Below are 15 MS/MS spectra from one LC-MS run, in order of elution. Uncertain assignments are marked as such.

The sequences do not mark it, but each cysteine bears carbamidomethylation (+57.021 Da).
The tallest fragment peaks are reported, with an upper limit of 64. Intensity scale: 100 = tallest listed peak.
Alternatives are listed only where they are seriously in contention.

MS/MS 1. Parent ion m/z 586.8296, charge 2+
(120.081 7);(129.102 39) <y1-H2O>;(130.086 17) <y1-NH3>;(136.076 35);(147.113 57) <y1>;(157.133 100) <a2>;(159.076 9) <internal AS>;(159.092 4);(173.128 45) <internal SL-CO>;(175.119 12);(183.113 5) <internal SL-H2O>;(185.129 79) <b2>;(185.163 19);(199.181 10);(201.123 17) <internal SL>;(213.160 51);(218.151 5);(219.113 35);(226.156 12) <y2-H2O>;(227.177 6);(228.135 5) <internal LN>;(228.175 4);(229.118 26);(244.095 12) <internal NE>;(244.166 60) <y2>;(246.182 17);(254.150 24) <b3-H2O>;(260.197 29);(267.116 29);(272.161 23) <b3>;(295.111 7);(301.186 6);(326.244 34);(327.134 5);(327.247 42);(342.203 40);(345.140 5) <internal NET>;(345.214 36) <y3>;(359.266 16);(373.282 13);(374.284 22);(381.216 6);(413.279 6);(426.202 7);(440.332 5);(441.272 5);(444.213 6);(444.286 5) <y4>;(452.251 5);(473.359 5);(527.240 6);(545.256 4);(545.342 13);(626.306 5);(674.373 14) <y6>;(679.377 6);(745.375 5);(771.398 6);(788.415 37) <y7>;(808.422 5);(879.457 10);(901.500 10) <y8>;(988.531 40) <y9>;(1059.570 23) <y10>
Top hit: IASLNETVTPK (0.99)
Intensity explained: 54%; Cleavages seen: 9 of 10; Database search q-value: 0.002

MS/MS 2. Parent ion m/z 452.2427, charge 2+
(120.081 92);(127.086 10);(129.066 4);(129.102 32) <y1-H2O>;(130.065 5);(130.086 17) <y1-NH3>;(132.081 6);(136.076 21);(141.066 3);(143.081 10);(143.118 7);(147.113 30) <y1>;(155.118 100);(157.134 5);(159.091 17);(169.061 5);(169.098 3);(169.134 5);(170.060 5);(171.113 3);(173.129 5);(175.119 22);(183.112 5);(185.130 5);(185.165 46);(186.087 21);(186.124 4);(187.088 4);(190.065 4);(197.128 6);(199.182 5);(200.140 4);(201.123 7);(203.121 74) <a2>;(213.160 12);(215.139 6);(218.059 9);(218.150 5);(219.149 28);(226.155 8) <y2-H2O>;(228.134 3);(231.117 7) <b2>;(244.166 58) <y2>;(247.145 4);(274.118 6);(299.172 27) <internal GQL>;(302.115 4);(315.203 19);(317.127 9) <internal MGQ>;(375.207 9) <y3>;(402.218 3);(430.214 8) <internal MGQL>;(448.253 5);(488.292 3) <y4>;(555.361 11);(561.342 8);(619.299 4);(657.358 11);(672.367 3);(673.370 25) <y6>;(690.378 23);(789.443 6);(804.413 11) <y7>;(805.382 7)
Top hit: VMGQLMPK (0.95)
Intensity explained: 34%; Cleavages seen: 6 of 7; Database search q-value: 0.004

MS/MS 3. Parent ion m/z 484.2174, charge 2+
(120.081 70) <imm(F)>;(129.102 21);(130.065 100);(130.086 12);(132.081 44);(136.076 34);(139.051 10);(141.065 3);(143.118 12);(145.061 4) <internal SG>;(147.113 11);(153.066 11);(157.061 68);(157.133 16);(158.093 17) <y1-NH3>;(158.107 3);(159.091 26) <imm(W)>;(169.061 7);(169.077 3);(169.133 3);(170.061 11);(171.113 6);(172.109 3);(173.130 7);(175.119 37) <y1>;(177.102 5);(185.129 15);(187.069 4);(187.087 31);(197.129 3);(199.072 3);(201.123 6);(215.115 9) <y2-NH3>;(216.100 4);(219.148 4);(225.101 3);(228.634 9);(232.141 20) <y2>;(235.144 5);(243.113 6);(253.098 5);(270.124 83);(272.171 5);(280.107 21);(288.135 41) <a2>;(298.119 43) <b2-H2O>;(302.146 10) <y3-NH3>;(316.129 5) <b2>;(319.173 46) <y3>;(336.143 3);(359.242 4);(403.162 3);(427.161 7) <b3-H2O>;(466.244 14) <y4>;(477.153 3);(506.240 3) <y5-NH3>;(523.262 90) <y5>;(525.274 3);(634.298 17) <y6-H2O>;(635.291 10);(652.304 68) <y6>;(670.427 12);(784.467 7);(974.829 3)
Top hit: EWEGFSGR (0.99)
Intensity explained: 45%; Cleavages seen: 6 of 7; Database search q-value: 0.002

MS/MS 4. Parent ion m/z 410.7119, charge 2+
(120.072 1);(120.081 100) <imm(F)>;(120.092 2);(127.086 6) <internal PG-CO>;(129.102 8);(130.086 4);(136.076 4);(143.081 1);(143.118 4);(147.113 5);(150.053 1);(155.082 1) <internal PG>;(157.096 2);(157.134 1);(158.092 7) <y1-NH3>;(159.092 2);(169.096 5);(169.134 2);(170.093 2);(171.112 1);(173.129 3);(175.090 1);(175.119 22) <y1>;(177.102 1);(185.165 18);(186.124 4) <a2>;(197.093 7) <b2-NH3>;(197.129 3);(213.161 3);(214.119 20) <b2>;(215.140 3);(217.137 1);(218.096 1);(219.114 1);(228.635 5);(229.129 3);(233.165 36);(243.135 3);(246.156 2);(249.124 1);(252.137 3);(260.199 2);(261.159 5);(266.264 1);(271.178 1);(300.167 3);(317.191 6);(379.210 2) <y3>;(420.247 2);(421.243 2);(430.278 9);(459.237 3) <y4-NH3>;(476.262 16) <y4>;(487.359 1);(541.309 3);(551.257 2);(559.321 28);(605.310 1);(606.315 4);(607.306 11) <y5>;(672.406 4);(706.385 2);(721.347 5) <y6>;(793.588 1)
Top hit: VNMPGFR (0.80)

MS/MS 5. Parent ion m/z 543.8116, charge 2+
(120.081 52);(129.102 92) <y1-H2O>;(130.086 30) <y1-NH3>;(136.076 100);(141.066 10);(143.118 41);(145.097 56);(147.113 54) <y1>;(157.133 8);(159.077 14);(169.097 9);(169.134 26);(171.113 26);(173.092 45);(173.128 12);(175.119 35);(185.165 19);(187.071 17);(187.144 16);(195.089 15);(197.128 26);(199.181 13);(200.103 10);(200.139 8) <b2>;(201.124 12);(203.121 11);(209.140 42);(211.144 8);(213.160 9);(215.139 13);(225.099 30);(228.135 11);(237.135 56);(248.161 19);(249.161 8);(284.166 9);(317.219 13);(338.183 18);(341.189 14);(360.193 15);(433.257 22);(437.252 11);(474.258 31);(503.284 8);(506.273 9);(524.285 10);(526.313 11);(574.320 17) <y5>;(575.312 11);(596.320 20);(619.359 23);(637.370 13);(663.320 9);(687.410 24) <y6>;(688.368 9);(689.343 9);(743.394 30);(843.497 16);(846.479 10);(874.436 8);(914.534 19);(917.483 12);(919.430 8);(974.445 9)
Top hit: KAAELIQEGK (0.60)

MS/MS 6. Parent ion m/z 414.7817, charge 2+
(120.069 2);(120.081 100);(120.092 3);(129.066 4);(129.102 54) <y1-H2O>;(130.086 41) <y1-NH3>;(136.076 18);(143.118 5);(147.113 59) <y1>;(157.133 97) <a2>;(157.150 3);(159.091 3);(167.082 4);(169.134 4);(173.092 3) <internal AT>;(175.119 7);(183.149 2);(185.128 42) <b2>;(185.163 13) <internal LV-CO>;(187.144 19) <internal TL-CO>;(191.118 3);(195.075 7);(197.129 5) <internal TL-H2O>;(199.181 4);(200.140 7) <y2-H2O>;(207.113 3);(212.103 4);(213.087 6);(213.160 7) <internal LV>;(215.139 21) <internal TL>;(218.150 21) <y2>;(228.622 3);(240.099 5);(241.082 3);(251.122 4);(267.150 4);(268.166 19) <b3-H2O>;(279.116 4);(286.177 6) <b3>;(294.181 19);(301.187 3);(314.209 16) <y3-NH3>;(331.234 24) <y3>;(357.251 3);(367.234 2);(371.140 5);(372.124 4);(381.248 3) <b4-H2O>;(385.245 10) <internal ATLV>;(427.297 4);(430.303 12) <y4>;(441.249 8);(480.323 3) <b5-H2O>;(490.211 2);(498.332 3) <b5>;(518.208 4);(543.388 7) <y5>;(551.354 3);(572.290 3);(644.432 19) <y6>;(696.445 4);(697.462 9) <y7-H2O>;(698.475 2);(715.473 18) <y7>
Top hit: IATLVLAK (0.99)
Intensity explained: 66%; Cleavages seen: 7 of 7; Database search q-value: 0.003

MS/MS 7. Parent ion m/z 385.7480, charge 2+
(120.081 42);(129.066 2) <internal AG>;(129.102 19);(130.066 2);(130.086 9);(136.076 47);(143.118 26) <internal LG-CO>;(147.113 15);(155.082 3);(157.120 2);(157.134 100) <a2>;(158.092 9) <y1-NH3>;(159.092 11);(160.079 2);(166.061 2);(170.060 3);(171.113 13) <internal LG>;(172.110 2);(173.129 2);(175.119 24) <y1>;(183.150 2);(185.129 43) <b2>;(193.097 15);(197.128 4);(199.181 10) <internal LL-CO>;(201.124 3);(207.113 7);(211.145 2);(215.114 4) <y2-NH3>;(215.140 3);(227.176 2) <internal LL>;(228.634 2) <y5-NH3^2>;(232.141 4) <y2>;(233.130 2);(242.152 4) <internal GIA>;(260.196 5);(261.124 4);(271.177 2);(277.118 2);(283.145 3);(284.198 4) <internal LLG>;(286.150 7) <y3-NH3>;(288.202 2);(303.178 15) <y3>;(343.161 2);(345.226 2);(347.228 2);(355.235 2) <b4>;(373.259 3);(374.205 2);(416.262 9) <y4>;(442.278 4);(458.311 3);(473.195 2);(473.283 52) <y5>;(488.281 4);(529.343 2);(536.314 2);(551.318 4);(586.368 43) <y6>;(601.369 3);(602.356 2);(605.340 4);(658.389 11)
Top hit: ALLGIAGR (0.95)
Intensity explained: 59%; Cleavages seen: 6 of 7; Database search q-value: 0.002

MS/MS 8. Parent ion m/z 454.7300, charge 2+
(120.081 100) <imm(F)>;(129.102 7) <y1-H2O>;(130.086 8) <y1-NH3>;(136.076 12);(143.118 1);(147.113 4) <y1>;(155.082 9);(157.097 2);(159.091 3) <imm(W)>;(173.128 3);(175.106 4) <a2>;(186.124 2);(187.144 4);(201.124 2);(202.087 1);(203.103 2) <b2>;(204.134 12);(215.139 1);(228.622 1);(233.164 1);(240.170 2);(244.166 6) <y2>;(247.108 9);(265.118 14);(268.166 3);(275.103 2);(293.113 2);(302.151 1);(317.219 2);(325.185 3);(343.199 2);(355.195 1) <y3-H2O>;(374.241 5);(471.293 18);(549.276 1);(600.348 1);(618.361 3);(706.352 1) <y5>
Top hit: TTWFEPK (0.25)

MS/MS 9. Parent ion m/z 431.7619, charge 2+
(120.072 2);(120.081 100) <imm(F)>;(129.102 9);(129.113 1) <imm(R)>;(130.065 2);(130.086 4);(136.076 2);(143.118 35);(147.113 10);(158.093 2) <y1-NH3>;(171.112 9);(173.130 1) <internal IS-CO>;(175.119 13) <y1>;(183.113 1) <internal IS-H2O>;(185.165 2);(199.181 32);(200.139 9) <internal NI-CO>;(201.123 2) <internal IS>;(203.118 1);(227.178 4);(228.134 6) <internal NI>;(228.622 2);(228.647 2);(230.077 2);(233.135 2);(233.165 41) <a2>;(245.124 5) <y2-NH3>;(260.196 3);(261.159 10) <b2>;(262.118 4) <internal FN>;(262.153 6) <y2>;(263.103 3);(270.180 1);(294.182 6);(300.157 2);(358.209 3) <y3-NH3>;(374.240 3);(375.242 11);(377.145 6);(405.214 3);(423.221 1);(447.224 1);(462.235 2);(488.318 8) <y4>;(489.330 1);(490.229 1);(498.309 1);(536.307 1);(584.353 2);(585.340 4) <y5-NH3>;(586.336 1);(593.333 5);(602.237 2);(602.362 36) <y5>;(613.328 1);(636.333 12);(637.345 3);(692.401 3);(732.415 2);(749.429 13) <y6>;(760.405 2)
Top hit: LFNIISR (0.95)
Intensity explained: 57%; Cleavages seen: 5 of 6; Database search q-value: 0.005

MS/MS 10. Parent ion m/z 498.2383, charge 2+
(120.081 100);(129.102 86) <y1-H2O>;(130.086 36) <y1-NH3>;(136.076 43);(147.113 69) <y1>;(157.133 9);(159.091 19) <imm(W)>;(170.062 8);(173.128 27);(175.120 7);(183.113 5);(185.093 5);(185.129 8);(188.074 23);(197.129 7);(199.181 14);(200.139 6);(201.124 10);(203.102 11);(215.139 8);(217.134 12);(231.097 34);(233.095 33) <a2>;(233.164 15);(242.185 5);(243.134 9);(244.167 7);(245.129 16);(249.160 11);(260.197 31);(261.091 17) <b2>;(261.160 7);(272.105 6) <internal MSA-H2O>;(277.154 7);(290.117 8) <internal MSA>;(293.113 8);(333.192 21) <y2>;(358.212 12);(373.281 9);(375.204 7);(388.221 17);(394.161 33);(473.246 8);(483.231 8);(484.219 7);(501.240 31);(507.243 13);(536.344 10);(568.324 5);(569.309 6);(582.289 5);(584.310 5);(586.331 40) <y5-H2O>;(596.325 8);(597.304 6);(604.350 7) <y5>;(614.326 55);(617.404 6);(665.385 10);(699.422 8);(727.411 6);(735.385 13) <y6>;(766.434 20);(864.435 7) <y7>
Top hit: MEMSALWK (0.80)

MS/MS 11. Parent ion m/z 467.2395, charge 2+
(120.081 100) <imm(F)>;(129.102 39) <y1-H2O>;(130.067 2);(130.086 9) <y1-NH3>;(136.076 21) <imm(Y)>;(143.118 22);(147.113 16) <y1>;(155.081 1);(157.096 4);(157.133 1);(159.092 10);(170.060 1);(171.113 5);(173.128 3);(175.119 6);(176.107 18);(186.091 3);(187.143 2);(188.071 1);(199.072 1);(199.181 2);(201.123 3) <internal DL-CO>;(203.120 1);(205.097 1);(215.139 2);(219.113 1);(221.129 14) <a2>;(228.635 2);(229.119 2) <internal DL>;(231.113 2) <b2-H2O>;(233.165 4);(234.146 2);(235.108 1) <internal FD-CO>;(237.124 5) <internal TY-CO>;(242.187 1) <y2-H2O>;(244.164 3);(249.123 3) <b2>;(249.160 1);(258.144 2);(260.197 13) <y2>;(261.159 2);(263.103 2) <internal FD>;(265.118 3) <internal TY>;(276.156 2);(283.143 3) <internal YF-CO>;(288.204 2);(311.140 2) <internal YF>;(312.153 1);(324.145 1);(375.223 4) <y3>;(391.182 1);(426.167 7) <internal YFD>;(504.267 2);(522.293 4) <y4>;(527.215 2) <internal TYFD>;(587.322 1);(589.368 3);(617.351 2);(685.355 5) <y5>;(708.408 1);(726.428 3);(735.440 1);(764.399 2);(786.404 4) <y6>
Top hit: FTYFDLK (0.95)
Intensity explained: 68%; Cleavages seen: 6 of 6; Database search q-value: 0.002

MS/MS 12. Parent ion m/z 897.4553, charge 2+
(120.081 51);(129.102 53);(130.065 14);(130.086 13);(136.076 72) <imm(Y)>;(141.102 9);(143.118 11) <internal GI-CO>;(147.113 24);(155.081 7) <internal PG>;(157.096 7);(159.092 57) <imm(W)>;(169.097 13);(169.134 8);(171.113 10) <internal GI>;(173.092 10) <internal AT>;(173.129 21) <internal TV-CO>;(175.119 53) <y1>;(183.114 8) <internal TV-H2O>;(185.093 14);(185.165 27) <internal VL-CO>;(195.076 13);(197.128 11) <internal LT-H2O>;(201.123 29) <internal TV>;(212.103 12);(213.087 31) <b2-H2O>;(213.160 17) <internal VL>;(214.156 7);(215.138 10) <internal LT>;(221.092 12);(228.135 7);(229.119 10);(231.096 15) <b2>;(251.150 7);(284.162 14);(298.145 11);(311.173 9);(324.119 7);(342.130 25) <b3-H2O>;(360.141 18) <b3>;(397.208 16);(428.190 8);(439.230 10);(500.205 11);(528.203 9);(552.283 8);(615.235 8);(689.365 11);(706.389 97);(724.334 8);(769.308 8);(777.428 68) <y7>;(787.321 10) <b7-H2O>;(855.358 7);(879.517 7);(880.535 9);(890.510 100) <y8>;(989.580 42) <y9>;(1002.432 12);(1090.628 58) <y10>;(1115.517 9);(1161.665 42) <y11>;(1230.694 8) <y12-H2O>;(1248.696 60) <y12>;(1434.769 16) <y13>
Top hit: ETEWSATVLTPGIYAR (0.99)
Intensity explained: 60%; Cleavages seen: 9 of 15; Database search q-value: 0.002

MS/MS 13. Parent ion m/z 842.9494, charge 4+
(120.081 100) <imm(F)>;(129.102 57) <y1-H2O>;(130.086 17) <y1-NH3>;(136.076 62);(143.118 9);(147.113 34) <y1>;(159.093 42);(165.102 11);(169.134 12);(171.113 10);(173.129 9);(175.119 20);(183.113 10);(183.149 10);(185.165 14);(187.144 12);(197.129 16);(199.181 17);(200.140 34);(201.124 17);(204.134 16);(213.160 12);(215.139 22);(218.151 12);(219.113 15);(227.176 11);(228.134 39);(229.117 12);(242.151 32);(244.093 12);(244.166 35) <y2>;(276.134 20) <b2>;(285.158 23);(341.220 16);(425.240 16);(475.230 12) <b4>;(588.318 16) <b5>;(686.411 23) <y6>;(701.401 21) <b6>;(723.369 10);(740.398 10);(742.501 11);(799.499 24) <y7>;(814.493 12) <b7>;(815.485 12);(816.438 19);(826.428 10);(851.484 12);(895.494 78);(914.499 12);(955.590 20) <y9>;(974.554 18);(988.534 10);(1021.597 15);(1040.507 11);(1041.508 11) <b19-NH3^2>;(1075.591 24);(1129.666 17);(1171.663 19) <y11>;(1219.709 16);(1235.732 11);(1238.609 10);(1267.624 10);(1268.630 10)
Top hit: FQQALILPEDVEKDNISASVSEGVLTIDLPK (0.90)
Intensity explained: 33%; Cleavages seen: 11 of 30; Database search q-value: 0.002

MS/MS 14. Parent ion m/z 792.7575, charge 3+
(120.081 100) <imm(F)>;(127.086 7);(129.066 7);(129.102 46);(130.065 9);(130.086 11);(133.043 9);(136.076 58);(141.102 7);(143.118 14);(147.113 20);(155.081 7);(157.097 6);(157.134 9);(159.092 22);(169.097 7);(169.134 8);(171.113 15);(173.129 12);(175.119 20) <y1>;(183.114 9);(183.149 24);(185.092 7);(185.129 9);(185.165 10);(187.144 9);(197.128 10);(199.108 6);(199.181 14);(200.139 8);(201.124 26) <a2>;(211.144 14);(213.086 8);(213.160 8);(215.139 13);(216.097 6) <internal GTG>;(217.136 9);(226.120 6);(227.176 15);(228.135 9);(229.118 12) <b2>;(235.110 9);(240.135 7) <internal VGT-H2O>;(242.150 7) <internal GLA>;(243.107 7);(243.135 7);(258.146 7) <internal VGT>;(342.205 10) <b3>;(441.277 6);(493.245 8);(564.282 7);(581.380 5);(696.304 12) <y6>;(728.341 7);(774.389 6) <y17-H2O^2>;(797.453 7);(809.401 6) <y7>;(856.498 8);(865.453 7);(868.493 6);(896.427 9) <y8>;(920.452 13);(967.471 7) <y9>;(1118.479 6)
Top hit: LDIIVVGTGLAGASAAASLGEMGFR (0.90)
Intensity explained: 29%; Cleavages seen: 7 of 24; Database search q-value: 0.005

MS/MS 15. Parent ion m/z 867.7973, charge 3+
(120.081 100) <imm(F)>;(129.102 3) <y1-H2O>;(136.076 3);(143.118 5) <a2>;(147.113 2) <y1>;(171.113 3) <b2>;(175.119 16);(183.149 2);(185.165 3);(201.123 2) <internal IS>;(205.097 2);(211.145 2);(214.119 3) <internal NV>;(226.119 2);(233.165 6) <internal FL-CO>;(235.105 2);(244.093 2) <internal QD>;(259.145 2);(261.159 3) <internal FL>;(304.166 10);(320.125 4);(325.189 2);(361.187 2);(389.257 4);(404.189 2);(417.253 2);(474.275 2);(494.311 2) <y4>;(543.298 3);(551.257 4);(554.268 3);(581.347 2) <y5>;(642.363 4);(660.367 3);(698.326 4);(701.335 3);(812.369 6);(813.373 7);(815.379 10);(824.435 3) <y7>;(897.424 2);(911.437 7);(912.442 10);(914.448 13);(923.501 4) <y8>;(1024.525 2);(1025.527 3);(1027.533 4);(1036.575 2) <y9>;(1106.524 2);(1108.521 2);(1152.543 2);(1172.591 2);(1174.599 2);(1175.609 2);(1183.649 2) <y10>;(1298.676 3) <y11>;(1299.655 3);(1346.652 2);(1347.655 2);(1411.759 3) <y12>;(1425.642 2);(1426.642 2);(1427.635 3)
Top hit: GLISSNVGMAFLLDFIVQDSPHIK (0.90)
Intensity explained: 46%; Cleavages seen: 10 of 23; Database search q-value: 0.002

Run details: Digestion: trypsin. Mass spectrometer Q Exactive HF, fragmentation HCD.